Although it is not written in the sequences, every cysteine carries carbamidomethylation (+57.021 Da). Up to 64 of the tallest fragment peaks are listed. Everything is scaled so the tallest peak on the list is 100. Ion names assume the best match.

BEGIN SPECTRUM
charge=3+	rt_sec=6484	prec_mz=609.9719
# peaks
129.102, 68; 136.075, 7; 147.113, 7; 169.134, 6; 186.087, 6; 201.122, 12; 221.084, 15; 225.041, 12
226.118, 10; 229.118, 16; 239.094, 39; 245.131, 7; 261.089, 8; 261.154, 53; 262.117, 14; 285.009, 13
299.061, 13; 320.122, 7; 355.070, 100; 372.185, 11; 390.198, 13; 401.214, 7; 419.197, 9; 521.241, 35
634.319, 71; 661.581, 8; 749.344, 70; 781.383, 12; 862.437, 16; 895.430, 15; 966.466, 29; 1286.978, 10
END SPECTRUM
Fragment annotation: {"147.11": "y1", "261.15": "y2", "390.20": "y3", "521.24": "y4", "749.34": "y6", "862.44": "y7", "634.32": "b6", "781.38": "b7", "895.43": "b8", "966.47": "b9", "129.10": "y1-H2O", "372.19": "y3-H2O", "186.09": "internal NA", "201.12": "internal LD-CO", "229.12": "internal LD", "245.13": "internal LM", "261.09": "internal ME", "262.12": "internal FN", "320.12": "internal GFD"}
Proposed peptide: SKGFDVFNALDLMENK
Probability: 99%
Modified residues: none
Calculated mass: 1826.8873 Da
Error: +3.6 ppm
Intensity explained: 65%
Bond coverage: 9 of 15
Protein: Glycylpeptide N-tetradecanoyltransferase 2 (NMT2, O60551)
Residues: 446-461
Species: Homo sapiens
Observed mass: 1826.894 Da

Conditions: organism=Homo sapiens. The sample: material: cultured cells; fraction: HILIC fraction 13. Digestion was done with trypsin. Method used for fragmentation: HCD.